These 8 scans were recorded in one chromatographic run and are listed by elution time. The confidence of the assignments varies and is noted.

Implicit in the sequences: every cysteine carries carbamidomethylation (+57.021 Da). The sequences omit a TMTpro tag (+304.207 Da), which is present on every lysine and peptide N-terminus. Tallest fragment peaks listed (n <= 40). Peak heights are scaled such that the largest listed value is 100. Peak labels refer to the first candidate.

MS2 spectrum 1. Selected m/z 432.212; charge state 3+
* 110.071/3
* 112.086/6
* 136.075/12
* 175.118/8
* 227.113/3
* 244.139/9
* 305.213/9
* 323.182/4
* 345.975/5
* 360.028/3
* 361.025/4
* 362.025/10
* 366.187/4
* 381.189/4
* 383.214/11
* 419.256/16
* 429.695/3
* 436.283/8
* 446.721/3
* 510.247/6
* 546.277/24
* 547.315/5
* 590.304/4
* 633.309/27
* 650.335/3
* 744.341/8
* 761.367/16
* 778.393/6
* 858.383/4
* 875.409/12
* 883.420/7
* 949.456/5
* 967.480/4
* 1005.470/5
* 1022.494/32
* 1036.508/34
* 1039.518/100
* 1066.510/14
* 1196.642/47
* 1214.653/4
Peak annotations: {"y1+ +R": 175.118, "b1+ +N": 419.256, "b2+ +Q": 547.315, "y2-H3PO4+": 244.139, "y5-H3PO4+": 650.335, "y6-H3PO4+": 778.393, "immonium R-NH3": 112.086, "immonium Y": 136.075, "tag ion": 305.213}
Peptide call: NQSYRS[+79.9663]R
Match confidence: strong, 85%
Share of listed intensity explained: 15%
Stretches of unproven order: S3-S6

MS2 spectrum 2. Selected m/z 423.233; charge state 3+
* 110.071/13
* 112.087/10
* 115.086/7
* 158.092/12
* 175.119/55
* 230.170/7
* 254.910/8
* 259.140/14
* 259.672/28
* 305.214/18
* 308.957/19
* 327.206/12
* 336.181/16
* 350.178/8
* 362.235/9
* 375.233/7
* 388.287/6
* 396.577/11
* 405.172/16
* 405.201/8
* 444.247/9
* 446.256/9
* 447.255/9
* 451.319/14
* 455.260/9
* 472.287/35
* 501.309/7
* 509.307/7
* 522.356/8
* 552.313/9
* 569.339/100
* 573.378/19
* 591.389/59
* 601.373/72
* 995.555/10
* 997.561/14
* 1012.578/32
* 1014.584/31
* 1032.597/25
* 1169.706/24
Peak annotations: {"y1+ +R": 175.119, "y4+ +LSP": 472.287, "y5+ +P": 569.339, "b3++ +ARS[+79.9663]": 350.178, "y1-NH3+": 158.092, "y4-NH3+": 455.260, "y5-NH3+": 552.313, "b3-H3PO4+": 601.373, "immonium R-NH3": 112.087, "tag ion": 305.214}
Peptide call: ARS[+79.9663]PLSPR
Match confidence: strong, 90%
Share of listed intensity explained: 42%
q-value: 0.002
Stretches of unproven order: A1-S3, L5-P7

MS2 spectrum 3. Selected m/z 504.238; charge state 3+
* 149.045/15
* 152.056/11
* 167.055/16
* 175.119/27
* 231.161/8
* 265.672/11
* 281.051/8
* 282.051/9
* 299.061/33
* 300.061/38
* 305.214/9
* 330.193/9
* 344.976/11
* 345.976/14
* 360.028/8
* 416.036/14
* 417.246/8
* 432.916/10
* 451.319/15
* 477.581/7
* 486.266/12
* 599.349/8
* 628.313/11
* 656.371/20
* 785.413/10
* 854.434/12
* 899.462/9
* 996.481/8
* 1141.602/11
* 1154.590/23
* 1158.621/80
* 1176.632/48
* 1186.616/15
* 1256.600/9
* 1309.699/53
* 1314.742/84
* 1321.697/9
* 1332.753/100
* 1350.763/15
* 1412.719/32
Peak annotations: {"y1+ +R": 175.119, "y3+ +LE": 417.246, "b1++ +R": 231.161, "b2+ +S[+79.9663]": 628.313, "y4-H3PO4+": 486.266, "y5-H3PO4+": 599.349, "y6-H3PO4+": 656.371, "y7-H3PO4+": 785.413, "b2-H3PO4++": 265.672, "b3-H3PO4++": 330.193, "b6-H3PO4+": 996.481, "tag ion": 305.214}
Peptide call: RS[+79.9663]EGLS[+79.9663]LER
Match confidence: very strong, 99%
Share of listed intensity explained: 17%
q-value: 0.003
Stretches of unproven order: E3-S6, L7-E8

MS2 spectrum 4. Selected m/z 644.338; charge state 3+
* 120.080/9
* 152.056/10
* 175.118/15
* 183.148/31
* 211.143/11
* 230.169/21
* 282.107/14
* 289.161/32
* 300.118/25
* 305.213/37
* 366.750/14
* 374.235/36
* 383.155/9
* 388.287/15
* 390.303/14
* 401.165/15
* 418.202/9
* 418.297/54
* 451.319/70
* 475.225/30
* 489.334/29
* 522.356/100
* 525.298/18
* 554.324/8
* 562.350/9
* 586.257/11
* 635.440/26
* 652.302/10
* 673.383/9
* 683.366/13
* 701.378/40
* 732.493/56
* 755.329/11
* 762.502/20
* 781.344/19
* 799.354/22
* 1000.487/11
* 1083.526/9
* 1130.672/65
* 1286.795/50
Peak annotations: {"y1+ +K": 451.319, "y2+ +A": 522.356, "y3+ +I": 635.440, "y4+ +P": 732.493, "y4++": 366.750, "b4+": 799.354, "b3-H2O+": 652.302, "b4-H3PO4+": 701.378, "b4-H2O+": 781.344, "b7-H3PO4+": 1000.487, "PSD-H2O internal": 282.107, "PSD internal": 300.118, "PSDT internal": 401.165, "tag ion": 305.213}
Peptide call: S[+79.9663]PTEPSDTPIAK
Match confidence: very strong, 99%
Share of listed intensity explained: 46%
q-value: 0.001
Stretches of unproven order: S1-E4, P5-T8

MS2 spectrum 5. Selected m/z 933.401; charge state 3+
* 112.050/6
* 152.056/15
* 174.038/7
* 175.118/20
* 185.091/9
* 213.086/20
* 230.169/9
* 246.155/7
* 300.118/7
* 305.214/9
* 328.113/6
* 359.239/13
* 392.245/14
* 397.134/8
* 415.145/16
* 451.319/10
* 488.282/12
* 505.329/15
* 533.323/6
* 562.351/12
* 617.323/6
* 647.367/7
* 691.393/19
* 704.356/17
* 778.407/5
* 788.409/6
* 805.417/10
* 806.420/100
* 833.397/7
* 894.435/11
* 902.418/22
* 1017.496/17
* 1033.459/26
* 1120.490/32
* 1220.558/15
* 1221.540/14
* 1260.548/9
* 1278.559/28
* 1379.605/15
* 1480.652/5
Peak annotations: {"y1+ +R": 175.118, "y2+ +A": 246.155, "y3+ +L": 359.239, "y4+ +E": 488.282, "y5+ +E": 617.323, "y6+ +S": 704.356, "y7+ +E": 833.397, "b1+ +S": 392.245, "b2+ +L": 505.329, "b3+ +G": 562.351, "b4+ +E": 691.393, "b5+ +D": 806.420, "b9+": 1220.558, "y8-H3PO4+": 902.418, "y9-H3PO4+": 1033.459, "y10-H3PO4+": 1120.490, "y11-H3PO4+": 1221.540, "y12-H3PO4+": 1278.559, "y13-H3PO4+": 1379.605, "y14-H3PO4+": 1480.652, "b5-H2O+": 788.409, "DP-CO internal": 185.091, "DP internal": 213.086, "PDS internal": 300.118, "DPD internal": 328.113, "DPDS internal": 415.145, "tag ion": 305.214}
Peptide call: SLGEDPDSDTTGTSMS[+79.9663]ESEELAR
Match confidence: very strong, 98%
Share of listed intensity explained: 80%
Stretches of unproven order: P6-D9, T10-S16

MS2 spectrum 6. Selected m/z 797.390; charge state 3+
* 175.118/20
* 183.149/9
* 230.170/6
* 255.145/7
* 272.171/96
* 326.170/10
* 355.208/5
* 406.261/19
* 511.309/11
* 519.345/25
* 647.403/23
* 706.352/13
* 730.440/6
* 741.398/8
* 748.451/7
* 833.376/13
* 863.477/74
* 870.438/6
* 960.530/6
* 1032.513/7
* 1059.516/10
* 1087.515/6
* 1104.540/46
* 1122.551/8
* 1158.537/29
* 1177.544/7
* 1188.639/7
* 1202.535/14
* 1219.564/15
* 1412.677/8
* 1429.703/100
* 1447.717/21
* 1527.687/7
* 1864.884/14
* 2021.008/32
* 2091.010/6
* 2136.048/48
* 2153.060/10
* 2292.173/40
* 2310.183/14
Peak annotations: {"y1+ +R": 175.118, "y2+ +P": 272.171, "y12+": 1527.687, "b1+ +T": 406.261, "b2+ +L": 519.345, "b3+ +Q": 647.403, "b4+ +T": 748.451, "b5+ +D": 863.477, "b6+ +P": 960.530, "b8+ +ID": 1188.639, "y2-NH3+": 255.145, "y3-H3PO4+": 355.208, "y4-H3PO4+": 511.309, "y6-H3PO4+": 741.398, "y7-H3PO4+": 870.438, "y9-H3PO4+": 1104.540, "y10-H3PO4+": 1219.564, "y12-H3PO4+": 1429.703, "b4-H2O+": 730.440, "b15-H3PO4+": 2021.008, "DPI internal": 326.170}
Peptide call: TLQTDPIDSFETERT[+79.9663]PR
Match confidence: very strong, 99%
Share of listed intensity explained: 65%
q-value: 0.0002
Stretches of unproven order: I7-D8, S9-T15

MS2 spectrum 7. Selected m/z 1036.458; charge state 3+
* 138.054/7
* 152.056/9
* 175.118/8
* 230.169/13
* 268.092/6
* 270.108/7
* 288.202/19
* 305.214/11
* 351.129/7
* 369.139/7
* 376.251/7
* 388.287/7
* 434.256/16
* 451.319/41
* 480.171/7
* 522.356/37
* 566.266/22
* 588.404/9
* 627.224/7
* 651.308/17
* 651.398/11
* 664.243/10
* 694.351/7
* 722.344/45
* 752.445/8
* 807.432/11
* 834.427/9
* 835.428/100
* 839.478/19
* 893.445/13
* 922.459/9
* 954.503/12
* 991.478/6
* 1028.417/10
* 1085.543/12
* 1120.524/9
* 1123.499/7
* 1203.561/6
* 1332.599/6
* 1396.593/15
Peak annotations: {"y1+ +K": 451.319, "y2+ +A": 522.356, "y3+ +E": 651.398, "y4+ +T": 752.445, "y5+ +S": 839.478, "y6+ +D": 954.503, "y7+ +M": 1085.543, "b1+ +E": 434.256, "b3+ +GC": 651.308, "b4+ +A": 722.344, "b5+ +I": 835.428, "b6+ +S": 922.459, "b7-H3PO4+": 991.478, "b8-H3PO4+": 1120.524, "a4+": 694.351, "a5+": 807.432, "tag ion": 305.214}
Peptide call: EGCAISS[+79.9663]ETEESAESAMDSTEAK
Match confidence: weak, 55%
Lower-ranked matches: EGCAISSETEES[+79.9663]AESAMDSTEAK - very weak, 15%; EGCAISSETEESAES[+79.9663]AMDSTEAK - very weak, 15%; EGCAISSET[+79.9663]EESAESAMDSTEAK - very weak, 10%
The fragments leave the site open.

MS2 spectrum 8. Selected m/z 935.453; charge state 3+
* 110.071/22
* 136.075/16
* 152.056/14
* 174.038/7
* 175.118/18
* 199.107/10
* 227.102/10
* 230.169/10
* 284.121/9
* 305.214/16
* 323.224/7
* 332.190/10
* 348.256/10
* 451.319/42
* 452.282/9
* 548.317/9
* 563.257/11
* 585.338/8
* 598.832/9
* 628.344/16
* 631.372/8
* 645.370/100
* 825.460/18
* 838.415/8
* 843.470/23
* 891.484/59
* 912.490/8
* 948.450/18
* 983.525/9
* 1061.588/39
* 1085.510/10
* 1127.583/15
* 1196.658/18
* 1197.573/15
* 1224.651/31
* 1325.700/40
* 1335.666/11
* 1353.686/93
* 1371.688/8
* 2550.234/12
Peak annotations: {"y1+ +R": 175.118, "y4+ +PYL": 548.317, "y5+ +P": 645.370, "y7+ +PT": 843.470, "b3++ +RSD": 332.190, "b5+ +LD": 891.484, "b7+ +LG": 1061.588, "b8+ +Y": 1224.651, "b9+ +E": 1353.686, "y5-NH3+": 628.344, "y7-H2O+": 825.460, "y8-H3PO4+": 912.490, "y9-H3PO4+": 983.525, "y11-H3PO4+": 1127.583, "a8+": 1196.658, "a9+": 1325.700, "PT internal": 199.107, "EP internal": 227.102, "PEG internal": 284.121, "immonium Y": 136.075, "tag ion": 305.214}
Peptide call: RSDLDLGYEPEGSAS[+79.9663]PTPPYLR
Match confidence: strong, 95%
Share of listed intensity explained: 70%
Stretches of unproven order: R1-D3, L4-D5, L6-G7, P10-S15, P16-T17, P19-L21

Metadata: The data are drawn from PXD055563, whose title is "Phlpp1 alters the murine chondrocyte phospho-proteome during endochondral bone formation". Species of origin: Mus musculus. Recorded for this sample: material: chondrocytes; extract: phosphopeptide enriched (Fe-NTA); fraction: 01. Protein digestion was performed with trypsin. Tandem mass spectra were obtained on Orbitrap Fusion Lumos.